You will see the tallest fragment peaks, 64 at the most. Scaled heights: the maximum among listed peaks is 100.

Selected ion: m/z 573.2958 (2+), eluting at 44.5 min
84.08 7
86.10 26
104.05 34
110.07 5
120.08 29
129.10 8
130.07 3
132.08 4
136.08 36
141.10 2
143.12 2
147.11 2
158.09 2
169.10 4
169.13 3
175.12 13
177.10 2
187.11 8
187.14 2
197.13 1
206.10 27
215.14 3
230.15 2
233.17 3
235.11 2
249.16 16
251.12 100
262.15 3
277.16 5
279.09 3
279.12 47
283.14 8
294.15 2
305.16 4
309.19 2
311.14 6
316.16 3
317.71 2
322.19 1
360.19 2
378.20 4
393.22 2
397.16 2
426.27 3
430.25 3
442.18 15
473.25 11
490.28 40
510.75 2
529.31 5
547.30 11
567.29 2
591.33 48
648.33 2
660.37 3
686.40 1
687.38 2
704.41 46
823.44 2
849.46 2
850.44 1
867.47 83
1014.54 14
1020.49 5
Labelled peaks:
* 175.12 = y1 +R
* 322.19 = y2 +F
* 393.22 = y3 +A
* 490.28 = y4 +P
* 591.33 = y5 +T
* 704.41 = y6 +I
* 867.47 = y7 +Y
* 1014.54 = y8 +F
* 279.12 = b2 +MF
* 442.18 = b3 +Y
* 158.09 = y1-NH3
* 305.16 = y2-NH3
* 473.25 = y4-NH3
* 686.40 = y6-H2O
* 687.38 = y6-NH3
* 849.46 = y7-H2O
* 251.12 = a2
* 141.10 = int. PA-CO
* 169.10 = int. PA
* 187.14 = int. IT-CO
* 197.13 = int. IT-H2O
* 215.14 = int. IT
* 249.16 = int. YI-CO
* 277.16 = int. YI
* 283.14 = int. FY-CO
* 311.14 = int. FY
* 316.16 = int. PAF
* 360.19 = int. YIT-H2O
* 378.20 = int. YIT
* 86.10 = imm L/I
* 104.05 = imm M
* 120.08 = imm F
* 136.08 = imm Y
Call: MFYITPAFR
Conf.: confident
Close rivals: -
Molecular formula: C56H80N12O12S | Monoisotopic mass: 1144.5739 Da | Mass error: +2.7 ppm | Intensity explained: 82% | Backbone bonds with an ion: 8 of 8 | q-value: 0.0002 | Protein's organism: Anaerostipes caccae | Order not fixed by the main ion series: none

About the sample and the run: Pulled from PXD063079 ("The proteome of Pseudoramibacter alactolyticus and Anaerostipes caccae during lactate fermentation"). The study's record names Anaerostipes caccae and Pseudoramibacter alactolyticus. Proteomics of the chain-elongating bacteria Pseudoramibacter alactolyticus and Anaerostipes caccae grown on lactate with added acetate. For P. alactolyticus, the effect of leaving out acetate on the soluble proteome was also tested by comparing cultures grown on lactate with and without acetate. Protease for the digest: trypsin. The instrument in this experiment was Q Exactive; ions were fragmented by HCD.